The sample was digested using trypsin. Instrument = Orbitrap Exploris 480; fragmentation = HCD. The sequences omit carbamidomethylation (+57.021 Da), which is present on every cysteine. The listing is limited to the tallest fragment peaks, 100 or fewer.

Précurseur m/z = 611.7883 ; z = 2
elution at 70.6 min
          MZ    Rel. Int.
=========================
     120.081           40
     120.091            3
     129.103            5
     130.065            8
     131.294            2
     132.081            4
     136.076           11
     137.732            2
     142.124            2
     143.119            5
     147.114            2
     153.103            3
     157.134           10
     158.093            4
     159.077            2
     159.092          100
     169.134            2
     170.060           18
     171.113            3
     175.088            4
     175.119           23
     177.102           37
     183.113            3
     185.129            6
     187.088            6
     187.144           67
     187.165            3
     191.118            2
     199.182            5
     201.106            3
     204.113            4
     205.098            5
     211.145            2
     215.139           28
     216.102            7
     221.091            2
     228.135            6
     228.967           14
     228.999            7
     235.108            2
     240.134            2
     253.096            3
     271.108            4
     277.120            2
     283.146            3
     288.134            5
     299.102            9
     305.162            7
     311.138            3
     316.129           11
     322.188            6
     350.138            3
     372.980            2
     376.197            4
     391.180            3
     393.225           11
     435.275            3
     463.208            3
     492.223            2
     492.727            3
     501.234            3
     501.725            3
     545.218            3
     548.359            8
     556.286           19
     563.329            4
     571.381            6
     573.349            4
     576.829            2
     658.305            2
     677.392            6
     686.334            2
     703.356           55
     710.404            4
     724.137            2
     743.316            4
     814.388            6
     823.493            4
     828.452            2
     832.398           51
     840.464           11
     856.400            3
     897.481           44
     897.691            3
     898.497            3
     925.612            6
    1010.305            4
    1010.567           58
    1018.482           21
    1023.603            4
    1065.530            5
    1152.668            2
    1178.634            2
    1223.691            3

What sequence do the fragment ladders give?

Precursor m/z = 611.7883, charge = 2+, neutral mass = 1221.562 Da.

y fragments, read from the C-terminus, starting with one water and one proton (19.018):
y1 175.119: +156.101 = R
y2 322.188: +147.069 = F
y3 393.225: +71.037 = A
y4 556.286: +163.061 = Y
y5 703.356: +147.070 = F
y6 832.398: +129.042 = E
y7 1018.482: +186.084 = W
Last y -> MH+ (whole peptide): 204.09 = a gap that fits F + G (order open)

Start at 1.007 (a proton) and follow the b series from the N-terminus:
b2 205.098: +204.091 = a gap that fits F + G (order open)
b3 391.180: +186.082 = W

Together the steps give {204.091}WEFYAFR, with each open stretch written as its mass.

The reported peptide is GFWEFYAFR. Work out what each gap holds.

204.091 = GF (calculated 204.090)
Whole peptide: calculated 1221.561 Da, measured 1221.562.

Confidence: confident
Marked peaks: imm. F 120.081 | imm. Y 136.076 | y1-NH3 158.093 | imm. W 159.092 | y1 175.119 | a2 177.102 | b2-H2O 187.088 | b2 205.098 | int. YA 235.108 | int. EF 277.120 | int. FY-CO 283.146 | int. WE-CO 288.134 | y2-NH3 305.162 | int. FY 311.138 | int. WE 316.129 | y2 322.188 | y3-NH3 376.197 | b3 391.180 | y3 393.225 | y7-NH3 2+ 501.234 | y4 556.286 | y5-NH3 686.334 | y5 703.356 | y6-H2O 814.388 | y6 832.398 | y7 1018.482